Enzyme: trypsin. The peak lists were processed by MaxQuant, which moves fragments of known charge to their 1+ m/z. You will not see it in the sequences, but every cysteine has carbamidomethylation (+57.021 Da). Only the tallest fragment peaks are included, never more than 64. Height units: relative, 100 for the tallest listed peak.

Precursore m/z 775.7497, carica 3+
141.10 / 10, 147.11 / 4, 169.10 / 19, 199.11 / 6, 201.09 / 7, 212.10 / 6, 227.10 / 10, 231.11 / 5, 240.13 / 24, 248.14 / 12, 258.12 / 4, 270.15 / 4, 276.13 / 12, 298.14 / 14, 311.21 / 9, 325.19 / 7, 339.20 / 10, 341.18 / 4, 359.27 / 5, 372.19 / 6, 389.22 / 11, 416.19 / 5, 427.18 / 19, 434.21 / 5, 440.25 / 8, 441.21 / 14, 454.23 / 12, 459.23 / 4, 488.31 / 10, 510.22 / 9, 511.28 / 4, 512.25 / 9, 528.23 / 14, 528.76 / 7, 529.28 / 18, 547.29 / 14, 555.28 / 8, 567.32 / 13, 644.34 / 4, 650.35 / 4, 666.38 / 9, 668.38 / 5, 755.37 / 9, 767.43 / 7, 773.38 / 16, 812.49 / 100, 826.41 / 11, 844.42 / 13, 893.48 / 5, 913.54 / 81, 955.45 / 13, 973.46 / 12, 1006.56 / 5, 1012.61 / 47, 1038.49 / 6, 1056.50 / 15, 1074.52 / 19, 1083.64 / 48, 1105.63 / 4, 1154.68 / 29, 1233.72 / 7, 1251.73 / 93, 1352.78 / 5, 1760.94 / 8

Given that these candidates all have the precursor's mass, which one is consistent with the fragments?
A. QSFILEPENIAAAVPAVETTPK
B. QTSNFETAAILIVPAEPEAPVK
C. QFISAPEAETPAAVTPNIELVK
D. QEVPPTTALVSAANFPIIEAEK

Result: C, QFISAPEAETPAAVTPNIELVK. A count of matched b and y ions gives 1 for A, 1 for B, 18 for C and 2 for D.

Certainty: almost certain, 99%
Fragment annotation: 147.11 y_1 | 359.27 y_3 | 488.31 y_4 | 812.49 y_7 | 913.54 y_8 | 1012.61 y_9 | 1083.64 y_10 | 1154.68 y_11 | 1251.73 y_12 | 1352.78 y_13 | 276.13 b_2 | 389.22 b_3 | 547.29 b_5 | 644.34 b_6 | 773.38 b_7 | 844.42 b_8 | 973.46 b_9 | 1074.52 b_10 | 1233.72 y_12-H2O | 668.38 y_13-NH3^2 | 1760.94 y_17-H2O | 258.12 b_2-H2O | 372.19 b_3-NH3 | 459.23 b_4-NH3 | 529.28 b_5-H2O | 755.37 b_7-H2O | 826.41 b_8-H2O | 955.45 b_9-H2O | 1056.50 b_10-H2O | 248.14 a_2 | 141.10 internal-AP-CO | 169.10 internal-AP | 199.11 internal-TP | 201.09 internal-EA | 212.10 internal-PN | 227.10 internal-PE | 240.13 internal-PAA | 270.15 internal-TPA | 298.14 internal-APE | 325.19 internal-PNI | 339.20 internal-PAAV | 341.18 internal-TPAA | 427.18 internal-PEAE | 440.25 internal-PAAVT | 454.23 internal-PNIE | 528.23 internal-PEAET | 666.38 internal-PNIELV